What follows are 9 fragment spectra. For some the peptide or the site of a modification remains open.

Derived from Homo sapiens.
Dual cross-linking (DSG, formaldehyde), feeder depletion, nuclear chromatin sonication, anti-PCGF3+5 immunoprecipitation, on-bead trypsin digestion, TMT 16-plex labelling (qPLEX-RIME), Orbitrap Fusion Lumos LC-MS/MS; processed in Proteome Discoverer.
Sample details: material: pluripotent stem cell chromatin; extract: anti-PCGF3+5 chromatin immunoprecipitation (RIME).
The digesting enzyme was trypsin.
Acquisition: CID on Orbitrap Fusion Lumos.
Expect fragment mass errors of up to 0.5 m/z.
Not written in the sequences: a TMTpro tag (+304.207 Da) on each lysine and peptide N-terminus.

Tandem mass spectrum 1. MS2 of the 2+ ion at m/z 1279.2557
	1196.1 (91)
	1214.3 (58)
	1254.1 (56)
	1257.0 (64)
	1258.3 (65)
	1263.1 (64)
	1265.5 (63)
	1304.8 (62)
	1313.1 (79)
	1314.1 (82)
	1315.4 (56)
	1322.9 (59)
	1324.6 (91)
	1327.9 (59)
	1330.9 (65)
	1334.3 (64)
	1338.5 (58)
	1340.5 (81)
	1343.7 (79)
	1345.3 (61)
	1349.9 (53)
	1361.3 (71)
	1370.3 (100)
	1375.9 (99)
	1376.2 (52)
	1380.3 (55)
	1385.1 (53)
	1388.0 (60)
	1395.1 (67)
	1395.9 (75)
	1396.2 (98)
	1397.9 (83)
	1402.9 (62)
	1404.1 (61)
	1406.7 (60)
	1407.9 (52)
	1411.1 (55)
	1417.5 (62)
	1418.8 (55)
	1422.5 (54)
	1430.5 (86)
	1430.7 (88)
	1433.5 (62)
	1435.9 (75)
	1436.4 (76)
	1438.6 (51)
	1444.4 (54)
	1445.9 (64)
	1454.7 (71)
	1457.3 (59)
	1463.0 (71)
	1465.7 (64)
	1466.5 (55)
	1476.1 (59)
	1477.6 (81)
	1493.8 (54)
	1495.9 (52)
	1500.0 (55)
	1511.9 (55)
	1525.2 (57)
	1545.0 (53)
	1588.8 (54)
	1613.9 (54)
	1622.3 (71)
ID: unknown

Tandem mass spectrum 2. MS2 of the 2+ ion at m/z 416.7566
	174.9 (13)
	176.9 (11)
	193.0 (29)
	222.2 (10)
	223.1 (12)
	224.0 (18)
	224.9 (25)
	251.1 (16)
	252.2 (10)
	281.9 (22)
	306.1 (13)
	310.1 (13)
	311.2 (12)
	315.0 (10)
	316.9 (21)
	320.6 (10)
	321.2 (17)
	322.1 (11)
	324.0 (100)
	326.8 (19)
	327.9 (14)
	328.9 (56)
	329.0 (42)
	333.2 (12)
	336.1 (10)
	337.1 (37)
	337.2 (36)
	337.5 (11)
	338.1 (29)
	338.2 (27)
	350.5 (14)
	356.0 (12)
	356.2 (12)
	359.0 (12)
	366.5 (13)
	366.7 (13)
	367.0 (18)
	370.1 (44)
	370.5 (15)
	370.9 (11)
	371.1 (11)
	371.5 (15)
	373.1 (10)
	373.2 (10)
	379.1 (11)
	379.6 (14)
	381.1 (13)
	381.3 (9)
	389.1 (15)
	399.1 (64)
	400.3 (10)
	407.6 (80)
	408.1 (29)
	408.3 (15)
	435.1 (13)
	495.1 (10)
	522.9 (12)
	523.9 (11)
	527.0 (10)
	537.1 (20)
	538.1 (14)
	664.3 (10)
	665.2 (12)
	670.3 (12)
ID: unassigned

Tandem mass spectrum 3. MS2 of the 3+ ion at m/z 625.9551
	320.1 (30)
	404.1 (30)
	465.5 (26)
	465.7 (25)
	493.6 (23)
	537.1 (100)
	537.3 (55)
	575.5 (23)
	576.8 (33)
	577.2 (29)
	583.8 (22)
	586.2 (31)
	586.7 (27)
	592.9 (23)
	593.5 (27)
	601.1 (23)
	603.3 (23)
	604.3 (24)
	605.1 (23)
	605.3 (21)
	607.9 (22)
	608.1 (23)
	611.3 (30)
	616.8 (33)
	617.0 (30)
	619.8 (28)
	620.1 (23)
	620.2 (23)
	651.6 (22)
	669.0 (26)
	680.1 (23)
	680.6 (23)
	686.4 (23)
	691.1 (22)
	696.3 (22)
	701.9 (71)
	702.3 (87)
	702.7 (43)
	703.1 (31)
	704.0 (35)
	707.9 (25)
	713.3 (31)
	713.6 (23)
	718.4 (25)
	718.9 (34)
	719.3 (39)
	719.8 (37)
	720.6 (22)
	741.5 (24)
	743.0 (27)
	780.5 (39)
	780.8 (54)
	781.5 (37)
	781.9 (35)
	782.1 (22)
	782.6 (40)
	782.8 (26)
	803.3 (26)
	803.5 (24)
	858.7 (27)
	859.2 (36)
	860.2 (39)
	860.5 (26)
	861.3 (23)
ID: no peptide assigned

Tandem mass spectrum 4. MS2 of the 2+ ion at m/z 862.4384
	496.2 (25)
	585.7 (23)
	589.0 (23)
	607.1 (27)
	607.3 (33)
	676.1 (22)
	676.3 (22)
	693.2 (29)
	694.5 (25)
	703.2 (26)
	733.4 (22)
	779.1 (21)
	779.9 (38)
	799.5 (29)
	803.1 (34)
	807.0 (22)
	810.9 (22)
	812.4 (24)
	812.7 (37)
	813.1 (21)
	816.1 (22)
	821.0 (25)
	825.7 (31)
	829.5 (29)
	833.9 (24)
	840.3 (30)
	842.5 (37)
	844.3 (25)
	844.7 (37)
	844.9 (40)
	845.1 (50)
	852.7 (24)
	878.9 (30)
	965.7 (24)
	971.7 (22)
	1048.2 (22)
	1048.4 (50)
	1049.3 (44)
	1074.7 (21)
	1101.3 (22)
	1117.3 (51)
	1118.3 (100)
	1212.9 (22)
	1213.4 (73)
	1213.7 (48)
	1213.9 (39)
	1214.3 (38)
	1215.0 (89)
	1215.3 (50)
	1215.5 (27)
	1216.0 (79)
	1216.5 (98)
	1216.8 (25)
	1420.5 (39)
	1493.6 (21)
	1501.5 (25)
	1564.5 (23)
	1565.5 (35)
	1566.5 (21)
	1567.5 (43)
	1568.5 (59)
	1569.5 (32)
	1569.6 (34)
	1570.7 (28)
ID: unidentified

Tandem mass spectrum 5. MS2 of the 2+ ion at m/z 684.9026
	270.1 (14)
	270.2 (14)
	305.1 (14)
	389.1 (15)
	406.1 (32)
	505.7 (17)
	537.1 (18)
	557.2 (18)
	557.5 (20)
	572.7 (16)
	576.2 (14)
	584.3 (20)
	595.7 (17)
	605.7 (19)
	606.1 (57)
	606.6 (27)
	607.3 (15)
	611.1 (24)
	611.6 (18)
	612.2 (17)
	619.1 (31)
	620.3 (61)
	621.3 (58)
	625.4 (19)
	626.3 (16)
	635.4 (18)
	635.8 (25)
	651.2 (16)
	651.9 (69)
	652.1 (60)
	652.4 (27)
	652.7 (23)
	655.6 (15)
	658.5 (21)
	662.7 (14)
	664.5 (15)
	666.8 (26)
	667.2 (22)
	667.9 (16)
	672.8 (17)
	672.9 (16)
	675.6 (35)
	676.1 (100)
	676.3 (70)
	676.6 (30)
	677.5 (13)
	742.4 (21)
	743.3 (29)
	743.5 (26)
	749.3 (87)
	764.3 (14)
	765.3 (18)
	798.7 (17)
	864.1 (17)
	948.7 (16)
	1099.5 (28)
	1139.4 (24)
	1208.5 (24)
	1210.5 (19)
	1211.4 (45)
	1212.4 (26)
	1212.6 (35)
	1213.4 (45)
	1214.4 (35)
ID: TVDGPSGK [very low, 35%]; alternatively something else [medium, 65%]
Marked peaks: 406.1: b1, 620.3: b3, 676.1: precursor-H2O(2+), 749.3: y5

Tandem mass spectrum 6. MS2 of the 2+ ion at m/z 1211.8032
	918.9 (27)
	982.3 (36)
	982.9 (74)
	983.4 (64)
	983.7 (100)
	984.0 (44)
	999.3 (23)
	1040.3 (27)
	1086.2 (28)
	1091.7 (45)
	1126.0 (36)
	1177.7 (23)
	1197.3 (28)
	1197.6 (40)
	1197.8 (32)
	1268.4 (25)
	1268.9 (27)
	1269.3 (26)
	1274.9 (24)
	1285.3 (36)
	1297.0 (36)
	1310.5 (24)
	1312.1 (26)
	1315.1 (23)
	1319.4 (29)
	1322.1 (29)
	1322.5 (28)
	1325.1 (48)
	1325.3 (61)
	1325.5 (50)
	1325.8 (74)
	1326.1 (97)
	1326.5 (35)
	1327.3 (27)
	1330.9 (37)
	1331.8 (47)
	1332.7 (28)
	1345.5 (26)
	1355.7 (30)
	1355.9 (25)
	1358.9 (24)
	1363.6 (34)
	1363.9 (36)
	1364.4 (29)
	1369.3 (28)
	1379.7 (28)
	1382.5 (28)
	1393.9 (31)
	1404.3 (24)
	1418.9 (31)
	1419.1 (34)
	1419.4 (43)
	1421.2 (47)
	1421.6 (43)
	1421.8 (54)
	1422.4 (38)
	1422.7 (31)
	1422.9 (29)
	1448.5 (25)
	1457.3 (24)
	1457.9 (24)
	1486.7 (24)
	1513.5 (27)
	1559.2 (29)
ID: unknown

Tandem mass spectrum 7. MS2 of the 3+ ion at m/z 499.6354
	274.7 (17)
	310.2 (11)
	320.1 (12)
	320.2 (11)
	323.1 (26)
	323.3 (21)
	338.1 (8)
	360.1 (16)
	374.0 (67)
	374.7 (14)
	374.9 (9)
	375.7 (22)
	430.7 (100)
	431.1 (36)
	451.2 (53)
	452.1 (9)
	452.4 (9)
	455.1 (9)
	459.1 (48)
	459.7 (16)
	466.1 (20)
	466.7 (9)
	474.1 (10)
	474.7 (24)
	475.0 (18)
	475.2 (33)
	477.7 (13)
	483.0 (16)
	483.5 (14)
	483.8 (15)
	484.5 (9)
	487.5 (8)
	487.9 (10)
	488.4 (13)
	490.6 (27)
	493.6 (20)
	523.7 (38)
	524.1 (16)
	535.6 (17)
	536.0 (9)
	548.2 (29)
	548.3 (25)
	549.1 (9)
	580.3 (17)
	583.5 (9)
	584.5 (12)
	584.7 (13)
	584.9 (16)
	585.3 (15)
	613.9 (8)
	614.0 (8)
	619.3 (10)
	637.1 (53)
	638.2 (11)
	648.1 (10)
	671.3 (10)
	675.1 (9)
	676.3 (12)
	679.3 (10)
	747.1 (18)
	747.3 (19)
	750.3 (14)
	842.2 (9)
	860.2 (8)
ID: TQNVLGEK [medium, 80%]; alternatively something else [very low, 20%]
Marked peaks: 374.0: b4(2+), 375.7: y4(2+), 430.7: b5(2+), 451.2: y1, 452.1: y1 M+1, 459.1: b6(2+), 523.7: b7(2+), 580.3: y2, 619.3: y3-H2O, 637.1: y3, 638.2: y3 M+1, 648.1: b3, 747.3: b4, 750.3: y4

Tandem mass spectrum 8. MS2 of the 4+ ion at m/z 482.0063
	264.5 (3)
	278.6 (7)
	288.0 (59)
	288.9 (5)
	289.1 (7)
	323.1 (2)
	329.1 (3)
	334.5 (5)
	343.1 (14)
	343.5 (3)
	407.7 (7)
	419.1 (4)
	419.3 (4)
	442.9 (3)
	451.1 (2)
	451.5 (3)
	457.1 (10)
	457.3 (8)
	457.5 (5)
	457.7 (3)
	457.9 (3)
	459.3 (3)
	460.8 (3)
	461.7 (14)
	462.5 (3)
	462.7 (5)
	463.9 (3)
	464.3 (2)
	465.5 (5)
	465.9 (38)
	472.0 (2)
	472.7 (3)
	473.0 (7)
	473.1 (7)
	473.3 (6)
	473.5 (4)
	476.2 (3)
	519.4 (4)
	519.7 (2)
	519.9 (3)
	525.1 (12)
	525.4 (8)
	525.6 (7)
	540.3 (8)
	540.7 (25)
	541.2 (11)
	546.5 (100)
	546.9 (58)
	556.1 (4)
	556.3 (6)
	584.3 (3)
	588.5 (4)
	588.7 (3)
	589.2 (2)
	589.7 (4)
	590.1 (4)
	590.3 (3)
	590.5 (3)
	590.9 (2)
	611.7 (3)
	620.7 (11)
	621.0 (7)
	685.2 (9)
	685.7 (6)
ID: NHEEEM(ox)KDLR [low, 40%]; alternatively something else [low, 60%]
Marked peaks: 288.0: y2, 343.1: b3(2+), 419.3: b1, 546.5: b8(3+), 620.7: y7(2+), 685.2: b3 or y8(2+)

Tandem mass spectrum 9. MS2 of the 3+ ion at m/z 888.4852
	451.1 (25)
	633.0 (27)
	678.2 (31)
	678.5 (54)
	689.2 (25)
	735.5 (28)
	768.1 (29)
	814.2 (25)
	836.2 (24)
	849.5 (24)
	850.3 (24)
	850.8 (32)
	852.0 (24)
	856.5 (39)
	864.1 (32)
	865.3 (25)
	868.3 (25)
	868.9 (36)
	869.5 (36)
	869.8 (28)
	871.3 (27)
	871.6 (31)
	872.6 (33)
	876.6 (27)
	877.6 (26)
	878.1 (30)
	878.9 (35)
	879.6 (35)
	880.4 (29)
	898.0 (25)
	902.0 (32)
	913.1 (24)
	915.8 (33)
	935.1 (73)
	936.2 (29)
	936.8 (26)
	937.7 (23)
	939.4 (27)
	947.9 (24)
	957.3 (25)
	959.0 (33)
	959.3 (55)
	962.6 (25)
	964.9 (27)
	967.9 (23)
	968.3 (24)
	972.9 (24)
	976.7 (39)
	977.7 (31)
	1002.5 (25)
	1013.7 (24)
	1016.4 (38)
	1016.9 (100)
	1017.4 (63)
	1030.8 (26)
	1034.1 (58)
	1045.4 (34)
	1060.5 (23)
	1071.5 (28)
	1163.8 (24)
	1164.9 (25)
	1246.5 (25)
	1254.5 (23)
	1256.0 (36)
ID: not identified